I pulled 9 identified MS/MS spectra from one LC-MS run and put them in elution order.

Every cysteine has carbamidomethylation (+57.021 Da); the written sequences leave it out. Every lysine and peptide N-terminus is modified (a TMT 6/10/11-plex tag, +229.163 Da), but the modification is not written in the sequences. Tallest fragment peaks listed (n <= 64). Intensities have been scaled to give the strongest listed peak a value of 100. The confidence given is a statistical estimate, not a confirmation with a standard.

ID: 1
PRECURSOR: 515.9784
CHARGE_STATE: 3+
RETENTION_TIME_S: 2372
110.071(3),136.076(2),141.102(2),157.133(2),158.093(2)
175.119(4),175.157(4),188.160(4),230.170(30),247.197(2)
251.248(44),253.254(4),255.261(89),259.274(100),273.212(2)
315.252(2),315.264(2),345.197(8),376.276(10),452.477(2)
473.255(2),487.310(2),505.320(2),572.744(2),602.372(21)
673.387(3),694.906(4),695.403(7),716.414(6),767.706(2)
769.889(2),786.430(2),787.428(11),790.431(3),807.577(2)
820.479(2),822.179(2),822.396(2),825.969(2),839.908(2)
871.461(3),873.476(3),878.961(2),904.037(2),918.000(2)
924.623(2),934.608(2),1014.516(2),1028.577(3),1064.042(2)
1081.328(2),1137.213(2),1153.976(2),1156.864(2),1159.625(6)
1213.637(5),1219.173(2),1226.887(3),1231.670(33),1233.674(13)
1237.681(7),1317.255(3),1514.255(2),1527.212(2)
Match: DQKNPEK
Chance of being right: 0.90
Peak assignments: 376.276 y1 | 505.320 y2 | 602.372 y3 | 716.414 y4 | 345.197 b1 | 473.255 b2 | 487.310 y2-H2O | 230.170 intact tag

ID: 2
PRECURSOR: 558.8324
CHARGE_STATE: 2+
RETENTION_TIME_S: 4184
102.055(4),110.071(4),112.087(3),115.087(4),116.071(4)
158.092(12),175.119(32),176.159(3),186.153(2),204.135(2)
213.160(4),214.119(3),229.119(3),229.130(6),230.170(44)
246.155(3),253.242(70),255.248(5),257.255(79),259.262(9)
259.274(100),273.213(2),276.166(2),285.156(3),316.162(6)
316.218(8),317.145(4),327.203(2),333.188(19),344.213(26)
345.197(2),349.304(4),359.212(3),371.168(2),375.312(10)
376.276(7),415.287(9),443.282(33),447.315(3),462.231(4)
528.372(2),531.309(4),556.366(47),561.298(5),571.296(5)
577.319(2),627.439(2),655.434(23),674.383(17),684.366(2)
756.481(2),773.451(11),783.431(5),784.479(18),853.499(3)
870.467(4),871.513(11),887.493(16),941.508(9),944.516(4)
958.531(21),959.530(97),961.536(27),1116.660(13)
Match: NVLVESAR
Chance of being right: 0.99
Peak assignments: 175.119 y1 | 246.155 y2 | 333.188 y3 | 462.231 y4 | 561.298 y5 | 674.383 y6 | 773.451 y7 | 344.213 b1 | 443.282 b2 | 556.366 b3 | 655.434 b4 | 784.479 b5 | 871.513 b6 | 158.092 y1-NH3 | 229.130 y2-NH3 | 316.162 y3-NH3 | 853.499 b6-H2O | 316.218 a1 | 415.287 a2 | 528.372 a3 | 627.439 a4 | 756.481 a5 | 1116.660 parent | 102.055 imm E | 112.087 imm R-NH3 | 230.170 intact tag

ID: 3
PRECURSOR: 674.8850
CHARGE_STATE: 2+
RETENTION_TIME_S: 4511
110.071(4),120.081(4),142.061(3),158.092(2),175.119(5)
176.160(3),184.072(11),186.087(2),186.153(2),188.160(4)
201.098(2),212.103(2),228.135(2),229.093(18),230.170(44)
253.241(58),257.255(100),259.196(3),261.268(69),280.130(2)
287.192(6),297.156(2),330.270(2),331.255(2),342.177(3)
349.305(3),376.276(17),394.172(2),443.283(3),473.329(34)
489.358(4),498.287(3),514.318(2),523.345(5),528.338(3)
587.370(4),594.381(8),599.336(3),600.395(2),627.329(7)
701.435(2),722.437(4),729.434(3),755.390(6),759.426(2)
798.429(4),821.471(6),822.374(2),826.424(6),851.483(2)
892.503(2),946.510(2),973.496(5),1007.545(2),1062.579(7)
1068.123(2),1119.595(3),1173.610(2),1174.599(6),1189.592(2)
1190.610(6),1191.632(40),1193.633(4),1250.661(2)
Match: GPNEQAFK
Chance of being right: 0.90
Peak assignments: 376.276 y1 | 523.345 y2 | 594.381 y3 | 722.437 y4 | 851.483 y5 | 1062.579 y7 | 287.192 b1 | 498.287 b3 | 627.329 b4 | 755.390 b5 | 826.424 b6 | 973.496 b7 | 259.196 a1 | 599.336 a4 | 798.429 a6 | 120.081 imm F | 230.170 intact tag

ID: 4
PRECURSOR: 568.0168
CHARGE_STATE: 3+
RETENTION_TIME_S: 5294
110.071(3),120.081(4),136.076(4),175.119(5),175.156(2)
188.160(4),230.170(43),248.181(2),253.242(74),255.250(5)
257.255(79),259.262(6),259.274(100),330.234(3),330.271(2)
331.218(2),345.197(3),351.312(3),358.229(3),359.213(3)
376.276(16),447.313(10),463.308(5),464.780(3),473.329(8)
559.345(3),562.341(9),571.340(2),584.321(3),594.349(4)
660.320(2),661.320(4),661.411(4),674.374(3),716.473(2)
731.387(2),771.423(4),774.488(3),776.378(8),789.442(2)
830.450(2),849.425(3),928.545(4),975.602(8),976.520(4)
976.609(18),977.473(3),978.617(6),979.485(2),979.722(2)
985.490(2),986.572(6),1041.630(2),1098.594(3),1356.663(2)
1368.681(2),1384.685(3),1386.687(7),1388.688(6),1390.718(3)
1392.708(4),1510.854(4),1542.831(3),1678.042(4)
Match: KEPDLVDAK
Chance of being right: 0.90
Peak assignments: 376.276 y1 | 447.313 y2 | 562.341 y3 | 661.411 y4 | 774.488 y5 | 986.572 y7 | 716.473 b2 | 928.545 b4 | 464.780 b4^2+ | 1041.630 b5 | 1098.594 y8-NH3 | 230.170 intact tag

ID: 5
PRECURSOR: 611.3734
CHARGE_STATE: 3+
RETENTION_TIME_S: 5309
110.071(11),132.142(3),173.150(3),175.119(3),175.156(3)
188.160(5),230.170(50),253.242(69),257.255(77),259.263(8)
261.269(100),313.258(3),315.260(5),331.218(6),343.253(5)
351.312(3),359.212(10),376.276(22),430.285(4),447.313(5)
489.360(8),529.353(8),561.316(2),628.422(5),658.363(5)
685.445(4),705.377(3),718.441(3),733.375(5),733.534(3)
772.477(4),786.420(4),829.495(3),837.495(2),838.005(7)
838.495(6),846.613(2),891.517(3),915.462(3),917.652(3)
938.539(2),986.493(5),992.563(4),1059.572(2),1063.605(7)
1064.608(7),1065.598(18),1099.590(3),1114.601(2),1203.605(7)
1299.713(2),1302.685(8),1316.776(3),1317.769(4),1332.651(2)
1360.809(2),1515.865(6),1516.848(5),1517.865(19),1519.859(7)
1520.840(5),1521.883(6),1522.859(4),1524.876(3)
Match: ELGEQEALKK
Chance of being right: 0.90
Peak assignments: 376.276 y1 | 733.534 y2 | 846.613 y3 | 917.652 y4 | 1360.809 y8 | 359.212 b1 | 658.363 b4 | 786.420 b5 | 915.462 b6 | 986.493 b7 | 1099.590 b8 | 331.218 a1 | 230.170 intact tag
Further peaks fit a co-eluting peptide: LSVVGSPEDDRAK (3+, m/z 611.02): 430.285 b2 | 447.313 y2 | 529.353 b3 | 628.422 b4 | 685.445 b5 | 718.441 y4 | 772.477 b6 | 1302.685 y10

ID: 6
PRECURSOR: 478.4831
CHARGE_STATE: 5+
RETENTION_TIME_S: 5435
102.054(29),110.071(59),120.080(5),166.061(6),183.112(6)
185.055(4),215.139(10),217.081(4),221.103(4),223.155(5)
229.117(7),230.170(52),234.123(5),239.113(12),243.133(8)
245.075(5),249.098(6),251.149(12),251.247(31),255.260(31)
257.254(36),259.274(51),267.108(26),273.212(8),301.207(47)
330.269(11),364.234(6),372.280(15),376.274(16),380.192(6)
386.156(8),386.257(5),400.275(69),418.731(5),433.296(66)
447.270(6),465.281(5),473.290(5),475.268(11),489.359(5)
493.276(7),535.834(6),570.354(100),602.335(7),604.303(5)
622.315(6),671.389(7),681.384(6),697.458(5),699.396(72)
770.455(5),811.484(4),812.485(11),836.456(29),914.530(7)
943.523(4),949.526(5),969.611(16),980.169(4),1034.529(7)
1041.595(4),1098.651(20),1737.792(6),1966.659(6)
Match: AVPKDEVELLHEHGK
Chance of being right: 0.99
Peak assignments: 376.274 y1 | 433.296 y2 | 570.354 y3 | 699.396 y4 | 836.456 y5 | 418.731 y5^2+ | 475.268 y6^2+ | 301.207 b1 | 400.275 b2 | 969.611 b5 | 1098.651 b6 | 681.384 y4-H2O | 273.212 a1 | 372.280 a2 | 215.139 internal EL-CO | 217.081 internal DE-CO | 223.155 internal LH-CO | 229.117 internal EV | 239.113 internal HE-CO | 243.133 internal EL | 245.075 internal DE | 249.098 internal HE-H2O | 251.149 internal LH | 267.108 internal HE | 364.234 internal LLH | 380.192 internal LHE | 473.290 internal KD | 493.276 internal ELLH | 602.335 internal KDE | 102.054 imm E | 110.071 imm H | 230.170 intact tag

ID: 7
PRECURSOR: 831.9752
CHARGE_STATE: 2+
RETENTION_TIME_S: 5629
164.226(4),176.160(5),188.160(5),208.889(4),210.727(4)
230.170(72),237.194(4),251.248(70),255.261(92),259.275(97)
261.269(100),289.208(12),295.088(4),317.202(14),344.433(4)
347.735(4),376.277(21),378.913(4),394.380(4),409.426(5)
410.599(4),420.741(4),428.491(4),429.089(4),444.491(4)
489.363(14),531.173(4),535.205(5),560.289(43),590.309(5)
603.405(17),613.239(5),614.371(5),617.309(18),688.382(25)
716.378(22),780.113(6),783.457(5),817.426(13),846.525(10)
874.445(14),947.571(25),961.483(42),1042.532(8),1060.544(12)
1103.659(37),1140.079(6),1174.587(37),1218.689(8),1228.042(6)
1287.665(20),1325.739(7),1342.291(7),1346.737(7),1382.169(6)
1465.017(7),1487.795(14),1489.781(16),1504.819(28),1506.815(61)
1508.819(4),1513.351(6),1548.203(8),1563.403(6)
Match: SQDGVTGSVNLK
Chance of being right: 0.99
Peak assignments: 376.277 y1 | 489.363 y2 | 603.405 y3 | 846.525 y6 | 947.571 y7 | 1103.659 y9 | 1218.689 y10 | 1346.737 y11 | 317.202 b1 | 560.289 b3 | 617.309 b4 | 716.378 b5 | 817.426 b6 | 874.445 b7 | 961.483 b8 | 1060.544 b9 | 1174.587 b10 | 1287.665 b11 | 1042.532 b9-H2O | 289.208 a1 | 688.382 a5 | 230.170 intact tag

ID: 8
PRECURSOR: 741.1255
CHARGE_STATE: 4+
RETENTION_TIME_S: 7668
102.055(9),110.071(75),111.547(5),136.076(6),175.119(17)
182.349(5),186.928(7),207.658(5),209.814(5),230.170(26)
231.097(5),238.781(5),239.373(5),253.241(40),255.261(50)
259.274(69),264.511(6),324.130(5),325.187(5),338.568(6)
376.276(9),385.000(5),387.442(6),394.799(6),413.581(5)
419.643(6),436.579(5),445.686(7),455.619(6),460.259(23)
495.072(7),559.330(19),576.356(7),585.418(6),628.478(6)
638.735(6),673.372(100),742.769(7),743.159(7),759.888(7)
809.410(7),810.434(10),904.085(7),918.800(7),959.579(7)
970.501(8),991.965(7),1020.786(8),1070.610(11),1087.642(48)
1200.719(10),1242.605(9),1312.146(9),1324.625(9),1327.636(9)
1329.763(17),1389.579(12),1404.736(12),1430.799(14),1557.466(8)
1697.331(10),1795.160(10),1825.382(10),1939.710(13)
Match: TEVNHETDNMMTEIGALNEAKR
Chance of being right: 0.90
Peak assignments: 175.119 y1 | 959.579 y6 | 1087.642 y8 | 1200.719 y9 | 1329.763 y10 | 1430.799 y11 | 460.259 b2 | 559.330 b3 | 673.372 b4 | 810.434 b5 | 1070.610 y8-NH3 | 1242.605 y20-H2O^2+ | 231.097 internal ET | 102.055 imm E | 110.071 imm H | 230.170 intact tag

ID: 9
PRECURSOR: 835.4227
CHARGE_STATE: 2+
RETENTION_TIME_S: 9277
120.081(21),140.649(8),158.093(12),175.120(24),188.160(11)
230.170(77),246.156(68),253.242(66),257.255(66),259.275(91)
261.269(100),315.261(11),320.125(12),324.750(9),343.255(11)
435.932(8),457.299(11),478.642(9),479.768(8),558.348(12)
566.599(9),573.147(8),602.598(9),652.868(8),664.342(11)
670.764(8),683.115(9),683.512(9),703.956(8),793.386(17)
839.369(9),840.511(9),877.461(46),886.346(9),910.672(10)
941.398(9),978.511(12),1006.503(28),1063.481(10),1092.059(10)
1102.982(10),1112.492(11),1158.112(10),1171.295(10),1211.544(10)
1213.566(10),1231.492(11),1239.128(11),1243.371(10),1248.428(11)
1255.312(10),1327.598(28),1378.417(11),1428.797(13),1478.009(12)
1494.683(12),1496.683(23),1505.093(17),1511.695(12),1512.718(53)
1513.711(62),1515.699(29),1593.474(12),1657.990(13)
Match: LNTFGDEVFGDAR
Chance of being right: 0.99
Peak assignments: 175.120 y1 | 246.156 y2 | 664.342 y6 | 793.386 y7 | 1112.492 y10 | 1213.566 y11 | 1327.598 y12 | 343.255 b1 | 457.299 b2 | 558.348 b3 | 877.461 b6 | 1006.503 b7 | 158.093 y1-NH3 | 315.261 a1 | 978.511 a7 | 320.125 internal FGD | 120.081 imm F | 230.170 intact tag

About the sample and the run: Organism of origin: Mytilus galloprovincialis. Conditions of this sample: run type: fraction series; material: gills; mixed conditions: control, solvent control (acetone) and TDCPP 10 µg/L at 7 and 28 days; extract: high pH reversed-phase peptide fraction; fraction: fraction 4. Proteins were proteolysed with trypsin. Instrument = LTQ Orbitrap Elite.